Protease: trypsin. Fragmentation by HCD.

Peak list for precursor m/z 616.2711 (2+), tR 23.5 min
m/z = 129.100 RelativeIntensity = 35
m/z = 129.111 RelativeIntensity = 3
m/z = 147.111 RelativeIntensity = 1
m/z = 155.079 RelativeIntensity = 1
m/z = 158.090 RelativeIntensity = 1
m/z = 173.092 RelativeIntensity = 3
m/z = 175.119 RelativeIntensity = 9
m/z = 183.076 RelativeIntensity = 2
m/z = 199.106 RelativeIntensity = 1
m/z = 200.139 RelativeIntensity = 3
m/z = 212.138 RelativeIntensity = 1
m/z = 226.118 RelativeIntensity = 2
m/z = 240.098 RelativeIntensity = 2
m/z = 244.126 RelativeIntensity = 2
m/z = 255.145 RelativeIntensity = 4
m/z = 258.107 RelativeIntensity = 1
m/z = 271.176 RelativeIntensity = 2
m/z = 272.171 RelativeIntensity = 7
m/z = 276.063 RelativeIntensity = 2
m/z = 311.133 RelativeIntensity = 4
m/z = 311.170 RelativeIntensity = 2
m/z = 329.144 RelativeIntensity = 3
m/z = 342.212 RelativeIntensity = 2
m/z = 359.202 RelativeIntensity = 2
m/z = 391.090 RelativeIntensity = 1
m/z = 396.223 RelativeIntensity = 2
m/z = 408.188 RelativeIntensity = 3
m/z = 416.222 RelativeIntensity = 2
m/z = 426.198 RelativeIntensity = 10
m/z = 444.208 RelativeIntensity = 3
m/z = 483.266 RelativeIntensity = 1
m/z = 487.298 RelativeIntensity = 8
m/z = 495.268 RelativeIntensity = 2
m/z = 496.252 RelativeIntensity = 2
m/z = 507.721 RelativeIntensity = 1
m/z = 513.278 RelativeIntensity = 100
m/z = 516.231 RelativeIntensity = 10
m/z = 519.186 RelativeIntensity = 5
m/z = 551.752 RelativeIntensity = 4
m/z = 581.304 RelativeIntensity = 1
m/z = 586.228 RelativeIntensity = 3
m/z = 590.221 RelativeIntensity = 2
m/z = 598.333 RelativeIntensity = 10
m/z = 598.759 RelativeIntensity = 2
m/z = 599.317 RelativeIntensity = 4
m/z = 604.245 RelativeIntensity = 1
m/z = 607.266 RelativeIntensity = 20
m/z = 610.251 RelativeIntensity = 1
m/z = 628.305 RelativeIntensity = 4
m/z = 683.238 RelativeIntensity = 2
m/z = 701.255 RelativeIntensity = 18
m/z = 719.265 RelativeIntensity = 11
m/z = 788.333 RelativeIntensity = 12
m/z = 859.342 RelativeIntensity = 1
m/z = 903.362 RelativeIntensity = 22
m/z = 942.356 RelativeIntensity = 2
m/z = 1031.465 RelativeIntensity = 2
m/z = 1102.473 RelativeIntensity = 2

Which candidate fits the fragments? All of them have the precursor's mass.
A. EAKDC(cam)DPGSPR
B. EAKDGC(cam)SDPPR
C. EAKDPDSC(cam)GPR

A. Matching b and y ions: 14 for A, 9 for B and 9 for C.

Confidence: very high, 99%
Ion assignments: 175.119 y1; 272.171 y2; 359.202 y3; 416.222 y4; 513.278 y5; 628.305 y6; 788.333 y7; 903.362 y8; 1031.465 y9; 516.231 y9^2+; 551.752 y10^2+; 444.208 b4; 604.245 b5; 719.265 b6; 158.090 y1-NH3; 255.145 y2-NH3; 495.268 y5-H2O; 496.252 y5-NH3; 507.721 y9-NH3^2+; 183.076 b2-H2O; 311.170 b3-H2O; 426.198 b4-H2O; 586.228 b5-H2O; 701.255 b6-H2O; 942.356 b9-H2O; 173.092 a2; 607.266 prec-H2O^2+; 200.139 internal AK; 244.126 internal KD; 276.063 internal DC(cam); 391.090 internal DC(cam)D; 519.186 internal KDC(cam)D